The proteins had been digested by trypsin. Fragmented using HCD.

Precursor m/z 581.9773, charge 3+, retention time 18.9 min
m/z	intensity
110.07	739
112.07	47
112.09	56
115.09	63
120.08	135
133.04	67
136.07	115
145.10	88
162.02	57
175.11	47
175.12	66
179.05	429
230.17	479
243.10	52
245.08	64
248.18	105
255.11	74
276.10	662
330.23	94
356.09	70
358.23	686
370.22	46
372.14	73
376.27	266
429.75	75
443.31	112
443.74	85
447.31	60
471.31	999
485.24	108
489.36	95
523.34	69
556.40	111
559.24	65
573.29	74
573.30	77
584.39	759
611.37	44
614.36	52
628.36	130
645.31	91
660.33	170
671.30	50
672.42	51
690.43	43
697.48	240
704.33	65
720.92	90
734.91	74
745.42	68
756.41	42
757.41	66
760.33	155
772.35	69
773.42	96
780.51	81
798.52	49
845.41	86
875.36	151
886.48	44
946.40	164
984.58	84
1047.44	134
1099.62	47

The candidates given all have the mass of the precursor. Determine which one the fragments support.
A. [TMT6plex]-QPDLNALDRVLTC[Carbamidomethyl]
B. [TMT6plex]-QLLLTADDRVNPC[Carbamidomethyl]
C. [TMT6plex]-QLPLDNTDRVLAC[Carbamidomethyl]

[TMT6plex]-QLLLTADDRVNPC[Carbamidomethyl], candidate B. b and y ions matched: 2 for A, 16 for B and 3 for C.

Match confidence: confident
Matched peaks:
y1 +C[Carbamidomethyl]	179.05
y2 +P	276.10
y5 +RVN	645.31
y6 +D	760.33
y7 +D	875.36
y8 +A	946.40
y9 +T	1047.44
b1 +[TMT6plex]-Q	358.23
b2 +L	471.31
b3 +L	584.39
b4 +L	697.48
b5 +T	798.52
b7 +AD	984.58
b8 +D	1099.62
b9 2+ +R	628.36
b11 2+ +VN	734.91
b5-H2O	780.51
a1	330.23
a2	443.31
a3	556.40
internal DRVN	485.24
R-NH3 immonium	112.09
C(cam) immonium	133.04
cleaved tag	230.17